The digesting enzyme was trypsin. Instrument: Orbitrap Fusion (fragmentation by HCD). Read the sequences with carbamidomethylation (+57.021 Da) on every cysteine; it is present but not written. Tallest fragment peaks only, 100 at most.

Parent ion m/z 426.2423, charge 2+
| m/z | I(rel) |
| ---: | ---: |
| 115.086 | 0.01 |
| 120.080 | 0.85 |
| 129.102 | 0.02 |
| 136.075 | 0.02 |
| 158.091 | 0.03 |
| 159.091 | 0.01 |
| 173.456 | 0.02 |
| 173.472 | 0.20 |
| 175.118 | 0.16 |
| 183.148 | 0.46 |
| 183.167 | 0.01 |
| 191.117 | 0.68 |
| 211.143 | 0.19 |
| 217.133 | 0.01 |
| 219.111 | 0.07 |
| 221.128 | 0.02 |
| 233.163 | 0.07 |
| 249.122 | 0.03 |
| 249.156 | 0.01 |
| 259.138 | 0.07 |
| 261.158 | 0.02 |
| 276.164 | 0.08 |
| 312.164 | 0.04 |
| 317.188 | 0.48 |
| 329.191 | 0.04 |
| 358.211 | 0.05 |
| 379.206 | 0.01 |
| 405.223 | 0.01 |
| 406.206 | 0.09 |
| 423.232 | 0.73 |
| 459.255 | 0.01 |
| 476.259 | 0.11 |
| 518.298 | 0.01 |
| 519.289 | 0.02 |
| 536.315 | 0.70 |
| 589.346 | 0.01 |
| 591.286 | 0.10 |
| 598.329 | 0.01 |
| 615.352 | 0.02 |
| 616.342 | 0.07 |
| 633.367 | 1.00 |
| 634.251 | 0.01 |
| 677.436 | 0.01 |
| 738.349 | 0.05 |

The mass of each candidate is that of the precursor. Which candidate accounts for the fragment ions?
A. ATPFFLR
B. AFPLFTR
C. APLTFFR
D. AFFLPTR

AFPLFTR, labeled B.

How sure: 99%
Fragment matches: imm(F) = 120.080; y1-NH3 = 158.091; y1 = 175.118; int(PL-CO) = 183.148; a2 = 191.117; int(PL) = 211.143; b2 = 219.111; int(FT-CO) = 221.128; int(LF-CO) = 233.163; int(FT) = 249.122; y2-NH3 = 259.138; int(LF) = 261.158; y2 = 276.164; y5^2 = 317.188; int(FPL) = 358.211; y3-H2O = 405.223; y3-NH3 = 406.206; y3 = 423.232; int(PLFT) = 459.255; y4-NH3 = 519.289; y4 = 536.315; y5-H2O = 615.352; y5-NH3 = 616.342; y5 = 633.367